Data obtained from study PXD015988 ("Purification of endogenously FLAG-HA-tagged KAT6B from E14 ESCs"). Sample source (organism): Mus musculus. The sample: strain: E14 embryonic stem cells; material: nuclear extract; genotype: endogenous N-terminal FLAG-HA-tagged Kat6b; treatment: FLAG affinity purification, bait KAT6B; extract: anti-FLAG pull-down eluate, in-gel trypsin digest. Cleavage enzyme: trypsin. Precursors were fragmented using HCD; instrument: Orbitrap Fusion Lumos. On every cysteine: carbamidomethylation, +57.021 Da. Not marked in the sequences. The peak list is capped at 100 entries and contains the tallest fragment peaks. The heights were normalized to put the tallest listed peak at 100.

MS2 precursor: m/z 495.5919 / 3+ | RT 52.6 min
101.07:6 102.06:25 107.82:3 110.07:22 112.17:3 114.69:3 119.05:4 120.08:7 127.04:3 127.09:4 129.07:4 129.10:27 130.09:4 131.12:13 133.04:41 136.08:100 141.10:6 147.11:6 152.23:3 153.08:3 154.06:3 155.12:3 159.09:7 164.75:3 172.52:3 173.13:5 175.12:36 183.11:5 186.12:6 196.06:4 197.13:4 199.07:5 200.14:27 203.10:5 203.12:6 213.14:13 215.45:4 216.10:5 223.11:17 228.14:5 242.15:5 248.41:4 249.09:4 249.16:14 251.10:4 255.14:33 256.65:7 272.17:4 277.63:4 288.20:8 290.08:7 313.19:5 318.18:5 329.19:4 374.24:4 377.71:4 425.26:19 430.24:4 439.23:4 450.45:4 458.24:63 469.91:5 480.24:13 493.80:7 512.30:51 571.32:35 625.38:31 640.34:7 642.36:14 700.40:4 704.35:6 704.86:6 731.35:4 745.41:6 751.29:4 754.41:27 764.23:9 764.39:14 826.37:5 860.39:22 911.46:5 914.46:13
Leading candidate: RATEICELSHLR, secure, 99%
PTMs: only the fixed ones
Chemical formula: C61H105N21O20S
Theoretical neutral mass: 1483.7565 Da
Mass error: -1.8 ppm
Matched intensity: 46%
Bond coverage: 9 of 11
Protein: Origin recognition complex subunit 1 (Orc1, Q9Z1N2)
Species: Mus musculus
Order taken from the database: R1-T3
Fragment matches: 102.06 -> immonium E | 110.07 -> immonium H | 133.04 -> immonium C(cam) | 175.12 -> y1 | 213.14 -> y3(2+) | 256.65 -> y4(2+) | 288.20 -> y2 | 313.19 -> y5(2+) | 329.19 -> b3 | 377.71 -> y6(2+) | 425.26 -> y3 | 430.24 -> a4 | 458.24 -> b4 | 512.30 -> y4 | 571.32 -> b5 | 625.38 -> y5 | 731.35 -> b6 | 754.41 -> y6 | 860.39 -> b7 | 914.46 -> y7